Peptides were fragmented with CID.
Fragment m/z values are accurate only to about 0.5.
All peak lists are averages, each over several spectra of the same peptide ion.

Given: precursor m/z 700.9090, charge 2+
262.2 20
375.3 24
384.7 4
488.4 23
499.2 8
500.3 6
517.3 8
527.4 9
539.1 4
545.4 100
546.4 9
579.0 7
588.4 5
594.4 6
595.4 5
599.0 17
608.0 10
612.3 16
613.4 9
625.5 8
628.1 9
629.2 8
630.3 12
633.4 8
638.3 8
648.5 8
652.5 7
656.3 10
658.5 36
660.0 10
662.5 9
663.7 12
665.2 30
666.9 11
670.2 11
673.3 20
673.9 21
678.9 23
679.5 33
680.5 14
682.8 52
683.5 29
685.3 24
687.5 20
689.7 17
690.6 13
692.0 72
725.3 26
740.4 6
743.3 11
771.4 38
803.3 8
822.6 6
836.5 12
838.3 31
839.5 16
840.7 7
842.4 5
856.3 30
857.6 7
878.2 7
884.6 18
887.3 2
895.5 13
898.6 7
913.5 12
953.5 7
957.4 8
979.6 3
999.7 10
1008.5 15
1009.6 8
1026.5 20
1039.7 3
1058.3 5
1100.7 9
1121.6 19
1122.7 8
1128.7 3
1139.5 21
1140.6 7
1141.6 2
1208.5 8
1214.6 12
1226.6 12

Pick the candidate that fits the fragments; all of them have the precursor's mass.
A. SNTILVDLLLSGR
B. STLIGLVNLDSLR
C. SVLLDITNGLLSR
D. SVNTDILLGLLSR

Selected: D, SVNTDILLGLLSR. Matched b and y ions: 6 for A, 3 for B, 11 for C and 20 for D.

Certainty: secure
Fragment ions: 262.2: y2, 375.3: y3, 488.4: y4, 499.2: b5-H2O, 517.3: b5, 527.4: y5-H2O, 545.4: y5, 546.4: y5 13C, 608.0: y11²⁺, 612.3: b6-H2O, 630.3: b6, 658.5: y6, 692.0: prec-H2O²⁺, 725.3: b7-H2O, 743.3: b7, 771.4: y7, 884.6: y8, 895.5: b9-H2O, 913.5: b9, 999.7: y9, 1008.5: b10-H2O, 1026.5: b10, 1100.7: y10, 1121.6: b11-H2O, 1139.5: b11, 1140.6: b11 13C, 1214.6: y11, 1226.6: b12